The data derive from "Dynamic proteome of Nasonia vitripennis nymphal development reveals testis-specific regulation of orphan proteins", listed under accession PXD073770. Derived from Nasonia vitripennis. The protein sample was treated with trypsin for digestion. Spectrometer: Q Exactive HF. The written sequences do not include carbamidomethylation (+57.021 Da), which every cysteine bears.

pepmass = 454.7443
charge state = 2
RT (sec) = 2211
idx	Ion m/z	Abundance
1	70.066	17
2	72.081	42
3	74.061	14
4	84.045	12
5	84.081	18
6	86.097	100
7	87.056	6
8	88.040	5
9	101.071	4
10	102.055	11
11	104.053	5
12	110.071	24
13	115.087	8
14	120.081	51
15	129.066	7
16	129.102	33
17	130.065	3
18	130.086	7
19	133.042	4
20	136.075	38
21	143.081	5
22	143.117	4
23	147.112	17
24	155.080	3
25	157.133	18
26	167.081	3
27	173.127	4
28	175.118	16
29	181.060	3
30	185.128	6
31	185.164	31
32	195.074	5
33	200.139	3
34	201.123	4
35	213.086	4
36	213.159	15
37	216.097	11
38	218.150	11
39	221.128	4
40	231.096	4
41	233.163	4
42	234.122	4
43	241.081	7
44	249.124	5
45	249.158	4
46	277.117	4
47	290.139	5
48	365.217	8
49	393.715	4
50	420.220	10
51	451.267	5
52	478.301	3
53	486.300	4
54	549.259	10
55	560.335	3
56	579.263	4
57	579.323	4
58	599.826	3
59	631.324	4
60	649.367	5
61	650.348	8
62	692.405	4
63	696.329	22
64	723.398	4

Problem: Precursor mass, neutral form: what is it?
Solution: 907.474 Da, found by subtracting 1.00728 from the m/z and multiplying the difference by 2.

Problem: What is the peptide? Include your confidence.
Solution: VLFESTGR
How sure: 0.95

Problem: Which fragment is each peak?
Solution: 86.097: imm(L/I), 120.081: imm(F), 72.081: imm(V), 185.164: a2+, 696.329: y6+, 175.118: y1+, 213.159: b2+, 74.061: imm(T), 84.045: imm(E-H2O), 102.055: imm(E), 420.220: y4+, 549.259: y5+, 249.124: int FE-CO, 277.117: int FE

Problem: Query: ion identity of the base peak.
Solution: What appears at m/z 86.097 is imm(L/I), namely the immonium ion of leucine or isoleucine.